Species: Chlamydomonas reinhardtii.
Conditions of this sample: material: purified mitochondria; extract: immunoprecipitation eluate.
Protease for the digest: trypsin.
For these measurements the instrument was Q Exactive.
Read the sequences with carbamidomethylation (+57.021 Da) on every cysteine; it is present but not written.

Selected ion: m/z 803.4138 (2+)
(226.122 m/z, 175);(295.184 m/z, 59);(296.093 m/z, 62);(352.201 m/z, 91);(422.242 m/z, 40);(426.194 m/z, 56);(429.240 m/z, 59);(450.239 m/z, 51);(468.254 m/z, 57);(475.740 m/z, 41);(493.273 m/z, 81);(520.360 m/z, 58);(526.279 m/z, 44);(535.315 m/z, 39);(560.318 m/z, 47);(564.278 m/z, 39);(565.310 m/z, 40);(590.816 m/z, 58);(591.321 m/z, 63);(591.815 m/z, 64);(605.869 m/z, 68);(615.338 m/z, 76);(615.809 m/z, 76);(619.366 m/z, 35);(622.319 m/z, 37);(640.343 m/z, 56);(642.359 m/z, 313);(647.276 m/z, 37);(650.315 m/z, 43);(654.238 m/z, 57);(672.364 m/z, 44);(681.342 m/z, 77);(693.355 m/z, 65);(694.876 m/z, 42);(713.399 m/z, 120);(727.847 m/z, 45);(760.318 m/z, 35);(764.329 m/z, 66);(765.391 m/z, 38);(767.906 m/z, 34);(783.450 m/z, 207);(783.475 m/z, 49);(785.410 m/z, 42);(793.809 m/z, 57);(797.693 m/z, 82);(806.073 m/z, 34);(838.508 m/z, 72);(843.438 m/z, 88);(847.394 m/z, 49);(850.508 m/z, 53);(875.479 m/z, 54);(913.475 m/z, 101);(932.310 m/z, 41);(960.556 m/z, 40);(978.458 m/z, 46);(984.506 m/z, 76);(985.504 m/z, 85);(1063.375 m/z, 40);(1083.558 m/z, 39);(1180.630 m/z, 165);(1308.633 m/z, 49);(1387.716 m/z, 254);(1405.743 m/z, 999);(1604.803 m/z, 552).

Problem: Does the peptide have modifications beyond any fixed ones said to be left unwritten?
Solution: No, nothing to report.

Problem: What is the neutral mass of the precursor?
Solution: The calculation (m/z − 1.00728) × 2 returns 1604.813 Da.

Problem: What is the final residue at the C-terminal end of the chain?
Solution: Arginine (R)

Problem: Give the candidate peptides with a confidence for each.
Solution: {"AEPQPVAAEAPSSVPR": "99%"}

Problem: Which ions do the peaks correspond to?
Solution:
642.36  y6
713.40  y7
913.48  y9
984.51  y10
1083.56  y11
1180.63  y12
590.82  y12++
1405.74  y14
767.91  y15++
426.19  b4
622.32  b6
693.36  b7
1387.72  y14-H2O
422.24  internal PQPV
493.27  internal PQPVA
591.32  y12++ 13C
985.50  y10 13C